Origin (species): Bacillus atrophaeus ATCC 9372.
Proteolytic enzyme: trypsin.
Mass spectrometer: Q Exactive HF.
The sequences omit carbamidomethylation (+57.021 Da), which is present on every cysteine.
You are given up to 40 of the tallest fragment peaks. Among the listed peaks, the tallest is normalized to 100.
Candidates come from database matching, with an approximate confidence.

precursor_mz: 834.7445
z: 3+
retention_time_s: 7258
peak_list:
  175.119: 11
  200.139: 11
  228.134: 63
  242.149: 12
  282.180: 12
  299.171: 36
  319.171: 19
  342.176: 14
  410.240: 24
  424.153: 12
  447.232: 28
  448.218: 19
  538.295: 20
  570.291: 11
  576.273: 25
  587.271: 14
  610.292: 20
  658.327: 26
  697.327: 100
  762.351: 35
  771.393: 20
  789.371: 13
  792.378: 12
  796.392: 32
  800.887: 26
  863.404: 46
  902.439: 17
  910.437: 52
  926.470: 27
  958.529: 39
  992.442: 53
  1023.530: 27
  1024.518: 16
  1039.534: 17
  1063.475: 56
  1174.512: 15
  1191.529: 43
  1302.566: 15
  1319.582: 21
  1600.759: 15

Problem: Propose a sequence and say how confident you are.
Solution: INAVEMLMPALQQAETWQESGR
Confidence in the match: confident

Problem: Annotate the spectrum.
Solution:
  175.119 y1+
  200.139 a2+
  228.134 b2+
  242.149 int LQ
  282.180 int PAL
  299.171 b3+
  319.171 y3+
  410.240 int PALQ
  448.218 y4+
  538.295 int PALQQ
  576.273 y5+
  587.271 y10-H2O++
  658.327 b6+
  762.351 y6+
  771.393 b7+
  792.378 y14-NH3++
  800.887 y14++
  863.404 y7+
  902.439 b8+
  992.442 y8+
  1063.475 y9+
  1174.512 y10-NH3+
  1191.529 y10+
  1302.566 y11-NH3+
  1319.582 y11+
  1600.759 y14+